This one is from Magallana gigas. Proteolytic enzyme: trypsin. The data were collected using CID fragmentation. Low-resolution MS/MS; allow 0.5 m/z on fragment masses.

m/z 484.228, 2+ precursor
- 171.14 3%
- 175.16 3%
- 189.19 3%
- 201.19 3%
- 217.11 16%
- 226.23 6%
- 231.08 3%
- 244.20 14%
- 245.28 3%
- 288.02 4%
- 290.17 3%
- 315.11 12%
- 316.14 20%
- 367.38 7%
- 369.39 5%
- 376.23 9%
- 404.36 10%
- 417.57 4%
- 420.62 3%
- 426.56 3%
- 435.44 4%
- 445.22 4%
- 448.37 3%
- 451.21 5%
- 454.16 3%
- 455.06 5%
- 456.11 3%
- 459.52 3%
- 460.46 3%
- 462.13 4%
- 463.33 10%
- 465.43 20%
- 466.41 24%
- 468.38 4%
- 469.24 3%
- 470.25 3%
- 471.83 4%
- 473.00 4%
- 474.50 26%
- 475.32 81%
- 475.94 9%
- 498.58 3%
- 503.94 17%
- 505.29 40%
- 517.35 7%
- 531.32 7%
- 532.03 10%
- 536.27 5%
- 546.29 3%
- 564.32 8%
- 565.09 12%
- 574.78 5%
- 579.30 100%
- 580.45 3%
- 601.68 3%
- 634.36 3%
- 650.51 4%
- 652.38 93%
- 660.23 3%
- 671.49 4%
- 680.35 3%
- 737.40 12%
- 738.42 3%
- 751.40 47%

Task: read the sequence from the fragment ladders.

The precursor is at m/z 484.228, its charge is 2+, and its neutral mass is 966.441 Da.

y series, reading in from the C-terminus, initial value water plus a proton (19.018):
y1 175.16: +156.14 = R
y2 290.17: +115.01 = D
y3 404.36: +114.19 = N
y4 505.29: +100.93 = T
y5 652.38: +147.09 = F
y6 751.40: +99.02 = V
Last y ion to whole peptide (MH+): 216.05 = a gap that may be C + L/I, or D + T, or E + S (this step gives no order)

b series, read from the N-terminus, starting from a proton (1.007):
b2 217.11: +216.10 = a gap that may be C + L/I, or D + T, or E + S (this step gives no order)
b3 316.14: +99.03 = V
b4 463.33: +147.19 = F
b5 564.32: +100.99 = T
From the last b ion to the whole peptide (MH+ - H2O): 385.12 = an unassigned stretch

Result: <216.10>VFTNDR, incomplete where a mass is shown.

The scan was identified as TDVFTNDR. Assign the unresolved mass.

TD weighs 216.075, for the gap of 216.10.
Whole peptide: calculated 966.441 Da, measured 966.441.

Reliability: 0.99
Peak annotations:
652.38 y5
475.32 precursor-18(2+)
751.40 y6
505.29 y4
316.14 b3
217.11 b2
244.20 y4-18(2+)
404.36 y3
463.33 b4
376.23 y6(2+)
564.32 b5
445.22 b4-18
189.19 a2
175.16 y1
634.36 y5-18
546.29 b5-18
290.17 y2